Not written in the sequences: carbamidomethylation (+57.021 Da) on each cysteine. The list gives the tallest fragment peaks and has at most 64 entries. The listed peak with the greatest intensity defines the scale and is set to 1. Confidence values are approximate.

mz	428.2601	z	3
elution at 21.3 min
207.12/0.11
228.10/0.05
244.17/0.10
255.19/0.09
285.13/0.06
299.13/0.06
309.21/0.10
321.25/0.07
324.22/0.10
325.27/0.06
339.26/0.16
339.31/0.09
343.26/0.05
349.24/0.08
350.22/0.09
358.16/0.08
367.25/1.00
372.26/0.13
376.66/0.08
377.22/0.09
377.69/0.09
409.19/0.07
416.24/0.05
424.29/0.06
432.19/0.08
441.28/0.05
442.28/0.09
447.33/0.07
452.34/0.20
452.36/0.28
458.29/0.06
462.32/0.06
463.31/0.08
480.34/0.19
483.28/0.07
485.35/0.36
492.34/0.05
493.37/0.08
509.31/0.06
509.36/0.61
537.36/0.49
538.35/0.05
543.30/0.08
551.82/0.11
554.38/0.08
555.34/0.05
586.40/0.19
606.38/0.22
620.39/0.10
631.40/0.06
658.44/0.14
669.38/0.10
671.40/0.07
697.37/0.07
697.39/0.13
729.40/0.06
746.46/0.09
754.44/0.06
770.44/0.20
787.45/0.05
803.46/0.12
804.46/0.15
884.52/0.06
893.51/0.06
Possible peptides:
* RPLLGCTIKPK | 0.99
Modified residues: only the fixed ones
Chemical formula: C57H103N17O14S
Monoisotopic mass: 1281.7591 Da
Precursor mass error: -0.5 ppm
Bonds covered: 7 of 10
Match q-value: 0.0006
Neutral mass: 1281.758 Da
Peptide ends: one end was not made by the enzyme
Peak identities:
244.17 y2+
339.26 a3+
349.24 b3-H2O+
350.22 b3-NH3+
367.25 b3+
372.26 y3+
452.34 a4+
462.32 b4-H2O+
463.31 b4-NH3+
480.34 b4+
485.35 y4+
509.36 a5+
537.36 b5+
555.34 y10-NH3++
586.40 y5+
697.39 b6+
729.40 y6-NH3+
803.46 y7+
893.51 b8-H2O+

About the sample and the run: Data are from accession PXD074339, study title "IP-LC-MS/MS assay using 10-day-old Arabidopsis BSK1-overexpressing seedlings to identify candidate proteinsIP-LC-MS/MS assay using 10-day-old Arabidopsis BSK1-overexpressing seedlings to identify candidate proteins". The specimen is from Arabidopsis thaliana. Proteins were subjected to digestion with trypsin. Fragmentation by CID; spectra measured on timsTOF Pro.